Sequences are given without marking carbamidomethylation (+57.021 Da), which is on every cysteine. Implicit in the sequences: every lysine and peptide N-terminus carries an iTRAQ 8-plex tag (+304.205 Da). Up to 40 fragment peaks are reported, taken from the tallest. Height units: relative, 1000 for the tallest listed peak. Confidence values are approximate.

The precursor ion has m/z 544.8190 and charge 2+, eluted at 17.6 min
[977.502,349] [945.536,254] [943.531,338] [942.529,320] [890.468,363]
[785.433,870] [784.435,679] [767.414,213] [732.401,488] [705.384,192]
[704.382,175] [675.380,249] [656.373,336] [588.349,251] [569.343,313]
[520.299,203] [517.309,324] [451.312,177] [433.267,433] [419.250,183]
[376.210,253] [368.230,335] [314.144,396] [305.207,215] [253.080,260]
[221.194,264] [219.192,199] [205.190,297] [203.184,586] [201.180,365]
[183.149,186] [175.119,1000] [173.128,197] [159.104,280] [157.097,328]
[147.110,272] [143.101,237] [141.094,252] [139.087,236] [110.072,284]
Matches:
1) QSPSPIR: probable, 90%
PTMs: only the fixed ones | Mass error: -5.3 ppm | Matched intensity: 21% | Bond coverage: 4 of 6 | Observed mass: 1087.623 Da
What each peak is: 175.119 (y1), 368.230 (y3-NH3), 433.267 (b1), 520.299 (b2), 569.343 (y5), 656.373 (y6), 704.382 (b4)

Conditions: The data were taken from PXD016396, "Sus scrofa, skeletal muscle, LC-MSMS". Sample from Sus scrofa domesticus. Sample details: run type: fraction series; strain: Duroc x Landrace x Large White crossbred; material: longissimus dorsi skeletal muscle; multiplexed diets: control (1.31% lysine), lysine deficiency (0.83% lysine), lysine rescue, pooled reference; fraction: 14. Enzyme used for proteolysis: trypsin. Fragmentation was carried out by HCD, with Orbitrap Fusion as the instrument.